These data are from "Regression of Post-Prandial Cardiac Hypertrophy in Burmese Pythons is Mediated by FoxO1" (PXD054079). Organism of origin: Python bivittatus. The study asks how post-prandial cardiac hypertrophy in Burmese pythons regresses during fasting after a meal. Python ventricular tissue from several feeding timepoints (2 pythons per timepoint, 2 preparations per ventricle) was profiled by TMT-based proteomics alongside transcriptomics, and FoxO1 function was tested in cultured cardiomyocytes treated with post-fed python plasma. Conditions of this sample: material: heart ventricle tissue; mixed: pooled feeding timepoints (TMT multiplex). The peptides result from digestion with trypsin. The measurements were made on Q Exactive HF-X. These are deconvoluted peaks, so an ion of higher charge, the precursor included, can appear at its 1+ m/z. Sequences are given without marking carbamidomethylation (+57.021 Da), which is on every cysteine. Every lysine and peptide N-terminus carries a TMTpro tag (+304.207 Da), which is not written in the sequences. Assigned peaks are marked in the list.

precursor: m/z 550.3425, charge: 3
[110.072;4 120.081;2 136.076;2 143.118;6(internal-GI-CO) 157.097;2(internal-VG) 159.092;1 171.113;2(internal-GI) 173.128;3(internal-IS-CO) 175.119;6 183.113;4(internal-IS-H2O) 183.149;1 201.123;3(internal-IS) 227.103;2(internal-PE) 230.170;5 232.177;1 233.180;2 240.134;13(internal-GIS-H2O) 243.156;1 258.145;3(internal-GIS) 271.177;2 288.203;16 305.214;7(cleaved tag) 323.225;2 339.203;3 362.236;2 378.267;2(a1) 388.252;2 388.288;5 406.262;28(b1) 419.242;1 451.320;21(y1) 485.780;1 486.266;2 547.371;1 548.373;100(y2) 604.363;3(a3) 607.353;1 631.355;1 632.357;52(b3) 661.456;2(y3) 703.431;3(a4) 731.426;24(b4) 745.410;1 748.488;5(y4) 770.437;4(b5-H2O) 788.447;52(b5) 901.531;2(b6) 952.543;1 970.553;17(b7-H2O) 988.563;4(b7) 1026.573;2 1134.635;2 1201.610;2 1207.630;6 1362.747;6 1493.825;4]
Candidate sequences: {"TPEVGISLPK": "very strong, 99%"}
Mods: only the fixed ones
Error: +0.0 ppm
Cleavages seen: 8 of 9
Protein: Protein AHNAK2 isoform X1 (AHNAK2, A0A9F5IB33)
Protein's organism: Python bivittatus
Order not fixed by the main ion series: P2-E3